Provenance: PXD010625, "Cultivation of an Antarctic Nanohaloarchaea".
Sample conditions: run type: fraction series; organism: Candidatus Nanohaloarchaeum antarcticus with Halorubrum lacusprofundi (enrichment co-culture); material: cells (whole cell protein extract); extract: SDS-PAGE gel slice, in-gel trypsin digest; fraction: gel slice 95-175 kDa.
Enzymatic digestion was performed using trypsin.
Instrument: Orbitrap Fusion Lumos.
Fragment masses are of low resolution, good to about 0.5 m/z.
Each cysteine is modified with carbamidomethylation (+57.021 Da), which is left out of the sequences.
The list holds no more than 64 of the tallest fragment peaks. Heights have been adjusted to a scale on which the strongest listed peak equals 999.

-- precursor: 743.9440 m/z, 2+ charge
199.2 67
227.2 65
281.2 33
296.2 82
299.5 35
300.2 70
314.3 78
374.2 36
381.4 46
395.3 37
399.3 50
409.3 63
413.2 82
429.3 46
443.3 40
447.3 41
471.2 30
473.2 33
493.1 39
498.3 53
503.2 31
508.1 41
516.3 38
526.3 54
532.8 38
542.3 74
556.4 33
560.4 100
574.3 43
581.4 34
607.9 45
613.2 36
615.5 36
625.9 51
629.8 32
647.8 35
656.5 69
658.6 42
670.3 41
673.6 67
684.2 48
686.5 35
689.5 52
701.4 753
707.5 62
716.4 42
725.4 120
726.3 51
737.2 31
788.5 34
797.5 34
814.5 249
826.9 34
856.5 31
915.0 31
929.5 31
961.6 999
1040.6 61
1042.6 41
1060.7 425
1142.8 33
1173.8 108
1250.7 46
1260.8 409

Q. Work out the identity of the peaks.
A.
* 701.4 = y(7)
* 814.5 = y(8)
* 961.6 = y(9)
* 1060.7 = y(10)
* 1173.8 = y(11)
* 1260.8 = y(12)
* 227.2 = b(2)
* 314.3 = b(3)
* 526.3 = b(5)
* 673.6 = b(6)
* 1142.8 = b(11)
* 516.3 = y(5)-NH3
* 797.5 = y(8)-NH3
* 296.2 = b(3)-H2O
* 409.3 = b(4)-H2O
* 199.2 = a(2)
* 399.3 = a(4)
* 498.3 = a(5)

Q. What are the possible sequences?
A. LISLVFLPAMGLGR - firm